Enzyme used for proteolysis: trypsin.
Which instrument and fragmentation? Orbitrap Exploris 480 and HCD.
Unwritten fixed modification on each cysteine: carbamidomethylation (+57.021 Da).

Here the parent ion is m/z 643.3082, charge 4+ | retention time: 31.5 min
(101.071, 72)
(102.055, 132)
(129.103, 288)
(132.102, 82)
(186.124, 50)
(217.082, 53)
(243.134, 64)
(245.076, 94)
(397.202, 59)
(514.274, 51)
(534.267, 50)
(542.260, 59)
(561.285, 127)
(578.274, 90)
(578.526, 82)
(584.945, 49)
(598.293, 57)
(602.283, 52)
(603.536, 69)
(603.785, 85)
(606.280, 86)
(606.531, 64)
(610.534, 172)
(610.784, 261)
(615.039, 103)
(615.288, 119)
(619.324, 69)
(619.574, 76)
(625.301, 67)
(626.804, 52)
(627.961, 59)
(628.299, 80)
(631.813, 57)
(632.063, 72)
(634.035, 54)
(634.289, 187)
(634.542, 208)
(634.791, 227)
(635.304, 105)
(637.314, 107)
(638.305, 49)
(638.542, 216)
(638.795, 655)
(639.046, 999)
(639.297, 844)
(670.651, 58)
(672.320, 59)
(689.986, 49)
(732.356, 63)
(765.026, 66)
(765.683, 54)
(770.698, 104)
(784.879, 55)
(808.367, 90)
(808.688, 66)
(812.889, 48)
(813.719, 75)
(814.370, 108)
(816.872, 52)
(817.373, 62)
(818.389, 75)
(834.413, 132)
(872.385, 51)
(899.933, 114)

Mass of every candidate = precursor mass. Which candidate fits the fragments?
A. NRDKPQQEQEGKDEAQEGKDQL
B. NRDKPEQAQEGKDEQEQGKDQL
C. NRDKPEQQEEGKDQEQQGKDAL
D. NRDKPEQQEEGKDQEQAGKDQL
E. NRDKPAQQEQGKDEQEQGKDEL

NRDKPAQQEQGKDEQEQGKDEL, candidate E.

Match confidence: almost certain
Peak identities: [(101.071, "imm Q"), (102.055, "imm E"), (132.102, "y1"), (243.134, "y2-18"), (397.202, "b7-17(2+)"), (514.274, "b4"), (534.267, "b9(2+)"), (542.260, "b14(3+)"), (561.285, "y5"), (584.945, "b15(3+)"), (598.293, "b10(2+)"), (626.804, "b11(2+)"), (627.961, "b16(3+)"), (628.299, "b16(3+) iso1"), (638.795, "p-18(4+)"), (639.046, "p-17(4+)"), (639.297, "p-17(4+) iso1"), (670.651, "b17(3+)"), (672.320, "y6-17"), (732.356, "b19(3+)"), (770.698, "b20(3+)"), (808.367, "y14-17(2+)"), (812.889, "b14(2+)"), (813.719, "b21(3+)"), (816.872, "y14(2+)"), (817.373, "y14(2+) iso1"), (818.389, "y7"), (872.385, "y15-17(2+)")]